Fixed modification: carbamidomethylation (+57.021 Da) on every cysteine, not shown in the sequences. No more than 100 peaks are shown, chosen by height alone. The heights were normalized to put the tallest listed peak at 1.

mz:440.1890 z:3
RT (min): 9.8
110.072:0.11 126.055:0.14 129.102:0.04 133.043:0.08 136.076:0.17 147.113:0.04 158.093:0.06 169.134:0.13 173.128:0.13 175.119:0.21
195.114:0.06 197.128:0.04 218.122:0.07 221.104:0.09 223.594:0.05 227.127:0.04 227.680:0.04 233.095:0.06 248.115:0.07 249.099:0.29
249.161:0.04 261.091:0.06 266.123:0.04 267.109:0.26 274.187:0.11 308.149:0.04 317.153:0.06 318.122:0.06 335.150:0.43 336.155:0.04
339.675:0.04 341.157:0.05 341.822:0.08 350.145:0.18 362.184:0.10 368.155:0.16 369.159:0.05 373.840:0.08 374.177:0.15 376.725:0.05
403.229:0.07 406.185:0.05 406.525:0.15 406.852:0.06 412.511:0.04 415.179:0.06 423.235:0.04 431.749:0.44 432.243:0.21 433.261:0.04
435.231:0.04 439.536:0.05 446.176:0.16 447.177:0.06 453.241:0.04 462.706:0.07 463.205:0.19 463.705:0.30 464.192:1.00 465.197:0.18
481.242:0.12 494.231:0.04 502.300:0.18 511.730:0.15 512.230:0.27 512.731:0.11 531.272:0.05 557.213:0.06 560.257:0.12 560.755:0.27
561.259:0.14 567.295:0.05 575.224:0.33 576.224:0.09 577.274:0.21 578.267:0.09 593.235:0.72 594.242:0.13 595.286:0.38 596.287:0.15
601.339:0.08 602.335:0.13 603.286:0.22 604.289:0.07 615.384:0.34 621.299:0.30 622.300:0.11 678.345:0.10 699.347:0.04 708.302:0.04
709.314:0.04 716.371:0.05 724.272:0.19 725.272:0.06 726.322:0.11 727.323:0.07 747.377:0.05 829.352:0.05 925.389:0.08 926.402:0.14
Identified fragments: 175.119 y1 +R, 335.150 y2 +C, 464.192 y3 +E, 593.235 y4 +E, 724.272 y5 +M, 267.109 b2 +EH, 368.155 b3 +T, 481.242 b4 +I, 595.286 b5 +N, 726.322 b6 +M, 158.093 y1-NH3, 318.122 y2-NH3, 446.176 y3-H2O, 223.594 y3-H2O^2, 575.224 y4-H2O, 249.099 b2-H2O, 350.145 b3-H2O, 577.274 b5-H2O, 233.095 int. ME-CO, 261.091 int. ME, 110.072 H immonium, 133.043 C(cam) immonium, 336.155 y2 iso1, 369.159 b3 iso1, 447.177 y3-H2O iso1, 465.197 y3 iso1, 576.224 y4-H2O iso1, 594.242 y4 iso1, 596.287 b5 iso1, 725.272 y5 iso1, 727.323 b6 iso1
ID: EHTINMEECR
Assignment confidence: 99%
Elemental formula: C51H83N17O20S2; Calculated mass: 1317.5442 Da; Error: +0.8 ppm; Backbone bonds with an ion: 8 of 9; Observed mass: 1317.545 Da; Residues the ladder does not order: E1-H2

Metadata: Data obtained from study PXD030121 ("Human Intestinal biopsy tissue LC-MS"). Sample origin: Homo sapiens. Sample conditions: material: colon biopsy tissue; clinical group: severe ulcerative colitis; treatment: none (no infliximab history). Enzyme: trypsin. The mass spectrometer used was Orbitrap Exploris 480, with HCD as the fragmentation method.